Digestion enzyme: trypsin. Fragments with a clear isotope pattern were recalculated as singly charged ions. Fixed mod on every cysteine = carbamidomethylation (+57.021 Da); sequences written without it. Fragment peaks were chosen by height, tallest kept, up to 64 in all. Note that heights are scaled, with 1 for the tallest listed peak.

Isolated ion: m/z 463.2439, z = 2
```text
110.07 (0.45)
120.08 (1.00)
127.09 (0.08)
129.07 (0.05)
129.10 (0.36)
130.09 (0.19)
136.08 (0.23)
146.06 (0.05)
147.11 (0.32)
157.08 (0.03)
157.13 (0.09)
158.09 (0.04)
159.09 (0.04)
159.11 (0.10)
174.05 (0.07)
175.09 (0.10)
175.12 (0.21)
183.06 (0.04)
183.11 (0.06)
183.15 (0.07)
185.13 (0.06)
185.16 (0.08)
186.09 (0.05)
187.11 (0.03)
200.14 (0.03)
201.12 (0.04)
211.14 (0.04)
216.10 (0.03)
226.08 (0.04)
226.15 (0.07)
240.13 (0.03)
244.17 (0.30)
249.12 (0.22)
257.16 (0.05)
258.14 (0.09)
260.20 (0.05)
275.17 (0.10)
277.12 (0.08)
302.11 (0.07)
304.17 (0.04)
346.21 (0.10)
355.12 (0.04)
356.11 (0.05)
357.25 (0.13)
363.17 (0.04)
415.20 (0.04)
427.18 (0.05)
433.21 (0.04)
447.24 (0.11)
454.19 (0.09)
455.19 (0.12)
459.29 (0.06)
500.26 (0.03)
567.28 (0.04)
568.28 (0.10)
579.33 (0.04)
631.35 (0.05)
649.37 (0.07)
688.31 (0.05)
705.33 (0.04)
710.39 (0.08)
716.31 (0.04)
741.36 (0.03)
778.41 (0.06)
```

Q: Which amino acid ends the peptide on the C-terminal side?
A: Lysine (K).

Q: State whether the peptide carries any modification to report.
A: Yes. Modification(s): oxidation to kynurenine on W3.

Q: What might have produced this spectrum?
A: FEW[Trp->Kynurenin]LAQK, probability 0.90

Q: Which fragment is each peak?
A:
  120.08 immonium F
  129.10 y(1)-H2O
  130.09 y(1)-NH3
  147.11 y(1)
  159.09 immonium W
  249.12 a(2)
  257.16 y(2)-H2O
  258.14 y(2)-NH3
  275.17 y(2)
  277.12 b(2)
  346.21 y(3)
  415.20 int. EW[Trp->Kynurenin]L-H2O
  433.21 int. EW[Trp->Kynurenin]L
  459.29 y(4)
  649.37 y(5)
  778.41 y(6)